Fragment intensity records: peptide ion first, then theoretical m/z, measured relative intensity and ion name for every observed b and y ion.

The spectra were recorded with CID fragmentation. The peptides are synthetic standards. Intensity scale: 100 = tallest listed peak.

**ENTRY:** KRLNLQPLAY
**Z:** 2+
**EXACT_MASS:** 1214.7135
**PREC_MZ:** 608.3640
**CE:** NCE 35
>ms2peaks
  182.081; 2 y1
  253.118; 5 y2
  285.203; 1 b2
  366.202; 1 y3
  377.240; 1 b6 2+
  398.287; 1 b3
  425.767; 4 b7 2+
  463.255; 58 y4
  482.309; 49 b8 2+
  512.330; 4 b4
  517.827; 100 b9 2+
  544.317; 1 y9 2+
  591.314; 8 y5
  625.414; 10 b5
  753.473; 100 b6
  850.526; 1 b7
  931.525; 1 y8
  963.610; 8 b8
  1034.647; 4 b9
  1087.626; 9 y9

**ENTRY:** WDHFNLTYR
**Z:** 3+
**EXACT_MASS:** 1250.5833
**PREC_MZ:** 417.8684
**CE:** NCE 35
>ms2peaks
  169.595; 18 y2 2+
  175.119; 2 y1
  220.090; 9 b3 2+
  276.661; 7 y4 2+
  333.682; 2 y5 2+
  338.182; 62 y2
  350.646; 11 b5 2+
  407.188; 47 b6 2+
  439.230; 100 y3
  457.711; 9 b7 2+
  475.746; 7 y7 2+
  533.259; 71 y8 2+
  552.314; 33 y4
  586.241; 2 b4
  666.357; 7 y5
  700.284; 7 b5
  813.425; 4 y6

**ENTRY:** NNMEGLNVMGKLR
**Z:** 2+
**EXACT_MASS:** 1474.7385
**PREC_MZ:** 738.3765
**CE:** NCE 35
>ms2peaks
  229.093; 13 b2
  288.203; 13 y2
  360.134; 22 b3
  409.239; 4 y7 2+
  416.298; 9 y3
  465.781; 2 y8 2+
  473.319; 36 y4
  489.176; 9 b4
  494.292; 11 y9 2+
  546.198; 4 b5
  558.813; 9 y10 2+
  604.360; 53 y5
  624.334; 47 y11 2+
  651.321; 4 b12 2+
  659.282; 7 b6
  681.355; 31 y12 2+
  703.428; 31 y6
  773.325; 4 b7
  817.471; 71 y7
  872.393; 16 b8
  930.555; 27 y8
  987.577; 100 y9
  1003.434; 4 b9
  1060.455; 2 b10
  1116.619; 56 y10
  1188.550; 4 b11
  1247.660; 18 y11
  1301.634; 13 b12

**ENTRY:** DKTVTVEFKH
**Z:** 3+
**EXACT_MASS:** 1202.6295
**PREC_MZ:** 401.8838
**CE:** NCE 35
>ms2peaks
  156.077; 85 y1
  173.092; 13 b3 2+
  216.124; 23 y3 2+
  244.129; 14 b2
  273.150; 8 b5 2+
  280.645; 6 y4 2+
  284.172; 16 y2
  322.684; 5 b6 2+
  330.179; 28 y5 2+
  345.177; 15 b3
  380.703; 65 y6 2+
  387.206; 52 b7 2+
  430.237; 23 y7 2+
  431.240; 39 y3
  444.245; 15 b4
  460.740; 9 b8 2+
  480.761; 77 y8 2+
  524.787; 30 b9 2+
  544.809; 33 y9 2+
  545.293; 100 b5
  560.283; 53 y4
  644.361; 13 b6
  659.351; 15 y5
  760.399; 14 y6
  773.404; 4 b7
  920.472; 3 b8

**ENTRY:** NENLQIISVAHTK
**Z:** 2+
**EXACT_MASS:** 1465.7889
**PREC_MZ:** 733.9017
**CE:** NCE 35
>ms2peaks
  244.093; 17 b2
  248.160; 15 y2
  358.136; 20 b3
  378.224; 5 y7 2+
  385.219; 32 y3
  456.257; 37 y4
  471.220; 44 b4
  498.795; 5 y9 2+
  555.325; 24 y5
  599.278; 27 b5
  610.325; 12 b11 2+
  612.359; 34 y11 2+
  642.357; 80 y6
  660.849; 10 b12 2+
  676.880; 12 y12 2+
  712.362; 54 b6
  755.441; 100 y7
  825.446; 22 b7
  868.525; 71 y8
  912.479; 12 b8
  996.584; 76 y9
  1011.547; 7 b9
  1082.584; 12 b10
  1109.668; 17 y10
  1219.643; 27 b11
  1223.711; 22 y11
  1320.691; 5 b12

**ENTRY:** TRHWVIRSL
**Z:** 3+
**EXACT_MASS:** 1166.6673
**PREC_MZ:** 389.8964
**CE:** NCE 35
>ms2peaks
  132.102; 5 y1
  198.111; 8 b3 2+
  258.156; 23 b2
  291.151; 46 b4 2+
  294.197; 2 y5 2+
  340.685; 21 b5 2+
  375.235; 27 y3
  395.215; 35 b3
  397.227; 1 b6 2+
  455.767; 5 y7 2+
  475.278; 2 b7 2+
  488.319; 100 y4
  518.794; 2 b8 2+
  581.294; 14 b4
  587.388; 39 y5
  680.363; 2 b5
  773.467; 5 y6

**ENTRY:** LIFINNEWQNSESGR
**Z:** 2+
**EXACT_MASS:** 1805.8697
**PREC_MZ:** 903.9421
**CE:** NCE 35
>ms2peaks
  319.172; 16 y3
  374.244; 20 b3
  448.215; 13 y4
  487.328; 9 b4
  535.247; 28 y5
  601.371; 11 b5
  649.290; 64 y6
  660.782; 6 y11 2+
  715.414; 8 b6
  717.324; 11 y12 2+
  777.349; 57 y7
  790.858; 69 y13 2+
  844.456; 21 b7
  847.400; 2 y14 2+
  963.428; 100 y8
  1030.536; 14 b8
  1092.470; 35 y9
  1158.594; 19 b9
  1206.513; 48 y10
  1272.637; 11 b10
  1320.556; 75 y11
  1359.669; 7 b11
  1433.640; 18 y12
  1488.712; 10 b12
  1575.744; 5 b13
  1580.709; 11 y13
  1632.765; 2 b14

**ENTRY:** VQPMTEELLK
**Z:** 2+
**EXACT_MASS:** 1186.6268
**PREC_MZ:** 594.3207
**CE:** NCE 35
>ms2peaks
  228.134; 22 b2
  480.757; 22 y8 2+
  544.786; 1 y9 2+
  960.507; 100 y8

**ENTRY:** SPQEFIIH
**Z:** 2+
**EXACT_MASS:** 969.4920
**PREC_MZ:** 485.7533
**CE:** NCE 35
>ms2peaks
  156.077; 19 y1
  185.092; 11 b2
  265.160; 3 y4 2+
  269.161; 27 y2
  313.151; 4 b3
  382.245; 17 y3
  393.711; 32 y6 2+
  442.193; 100 b4
  529.313; 33 y4
  589.262; 9 b5
  658.356; 37 y5
  702.346; 11 b6
  786.414; 30 y6
  815.430; 15 b7